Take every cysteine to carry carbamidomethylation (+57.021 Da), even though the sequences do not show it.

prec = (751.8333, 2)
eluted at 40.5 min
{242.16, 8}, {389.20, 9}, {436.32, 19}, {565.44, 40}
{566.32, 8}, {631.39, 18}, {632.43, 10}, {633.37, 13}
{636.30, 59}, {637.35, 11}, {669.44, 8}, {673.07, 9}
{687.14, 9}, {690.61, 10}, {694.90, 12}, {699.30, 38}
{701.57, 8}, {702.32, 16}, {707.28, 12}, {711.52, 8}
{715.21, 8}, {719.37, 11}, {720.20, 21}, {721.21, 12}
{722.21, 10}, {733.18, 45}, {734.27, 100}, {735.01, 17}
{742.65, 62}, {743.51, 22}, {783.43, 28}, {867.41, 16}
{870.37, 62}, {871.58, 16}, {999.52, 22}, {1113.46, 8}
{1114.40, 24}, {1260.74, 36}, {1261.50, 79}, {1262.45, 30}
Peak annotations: y3 +M[+15.9949]NR at 436.32, y4 +E at 565.44, y5 +A at 636.30, y6 +F at 783.43, y7 +S at 870.37, y8 +E at 999.52, y9 +N[+0.9840] at 1114.40, y10 +F at 1261.50, y10(2+) at 631.39, b2 +IQ at 242.16, b3 +F at 389.20, b5 +N[+0.9840]E at 633.37, b6 +S at 720.20, b7 +F at 867.41, b6-H2O at 702.32, precursor-H2O(2+) at 742.65, y4 13C at 566.32, y5 13C at 637.35, b6 13C at 721.21, y10 13C at 1262.45
Shortlist:
* IQFN[+0.9840]ESFAEM[+15.9949]NR - 0.99
Mods: deamidation on N4 and oxidation on M10 | Elemental formula: C64H95N17O23S | Calculated mass: 1501.6507 Da | Mass error: +0.9 ppm | Explained intensity: 58% | Protein: Cytochrome c oxidase subunit 4 isoform 1, mitochondrial (Cox4i1, P19783) | Location: 84-95 | Organism: Mus musculus

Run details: Organism of origin: Mus musculus. Ventricular lysates immunoprecipitated (anti-RyR2, IgG or beads only) on Protein G agarose, SDS-PAGE, lanes cut into 10 slices, in-gel digestion; nanoLC-MS/MS on LTQ Orbitrap Discovery; MaxQuant LFQ and Proteome Discoverer PSM counts. Experimental condition: material: heart ventricle lysate; treatment: IgG isotype control antibody. The proteins were cleaved with trypsin. Acquired on LTQ Orbitrap Discovery with CID. MS2 resolution: low (0.5 m/z tolerance).